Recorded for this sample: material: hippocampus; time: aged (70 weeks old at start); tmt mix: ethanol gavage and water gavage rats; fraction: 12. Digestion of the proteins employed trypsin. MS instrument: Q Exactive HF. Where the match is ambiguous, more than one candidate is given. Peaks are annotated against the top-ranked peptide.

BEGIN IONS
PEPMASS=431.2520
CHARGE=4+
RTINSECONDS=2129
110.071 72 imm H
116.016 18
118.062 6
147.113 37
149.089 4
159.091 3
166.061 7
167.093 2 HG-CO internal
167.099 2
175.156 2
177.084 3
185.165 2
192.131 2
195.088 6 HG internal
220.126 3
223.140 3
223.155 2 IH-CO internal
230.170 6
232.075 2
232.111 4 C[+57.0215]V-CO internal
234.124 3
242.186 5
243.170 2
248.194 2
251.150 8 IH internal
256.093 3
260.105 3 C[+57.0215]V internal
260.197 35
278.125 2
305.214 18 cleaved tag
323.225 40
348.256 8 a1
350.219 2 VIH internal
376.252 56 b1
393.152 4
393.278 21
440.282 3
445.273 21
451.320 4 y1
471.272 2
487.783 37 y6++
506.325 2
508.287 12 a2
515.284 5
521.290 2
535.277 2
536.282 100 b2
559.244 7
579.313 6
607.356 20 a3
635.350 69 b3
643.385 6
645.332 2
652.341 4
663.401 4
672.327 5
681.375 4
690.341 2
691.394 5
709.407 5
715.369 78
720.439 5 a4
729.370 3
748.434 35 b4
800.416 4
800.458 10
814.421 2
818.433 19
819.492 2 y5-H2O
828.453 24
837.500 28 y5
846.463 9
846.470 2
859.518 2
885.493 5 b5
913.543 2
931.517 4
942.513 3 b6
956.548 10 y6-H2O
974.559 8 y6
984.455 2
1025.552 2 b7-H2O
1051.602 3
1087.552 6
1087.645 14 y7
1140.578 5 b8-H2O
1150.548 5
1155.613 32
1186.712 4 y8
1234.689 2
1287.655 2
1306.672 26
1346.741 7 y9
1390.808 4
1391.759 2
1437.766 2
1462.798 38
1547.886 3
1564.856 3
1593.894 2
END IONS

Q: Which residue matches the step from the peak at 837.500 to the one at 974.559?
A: The gap amounts to 137.059; the matching residue is histidine (H) at residue mass 137.059.

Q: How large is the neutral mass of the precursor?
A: That works out to 1720.979 Da: (m/z − 1.00728) × 4.

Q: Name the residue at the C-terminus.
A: K (lysine).

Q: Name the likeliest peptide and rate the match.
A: [+304.2071]-AC[+57.0215]VIHGTDLK[+304.2071] (prob. 99%)

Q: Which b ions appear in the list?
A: b1, b2, b3, b4, b5 and b6.

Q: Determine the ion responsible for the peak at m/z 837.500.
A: The ion y5 accounts for m/z 837.500: the last 5 residues (GTDLK), charge 1+.

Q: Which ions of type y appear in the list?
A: y1, y5, y6, y7, y8 and y9.

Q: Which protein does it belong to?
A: Sodium/potassium-transporting ATPase subunit alpha-3 (Atp1a3, P06687), residues 652 to 661.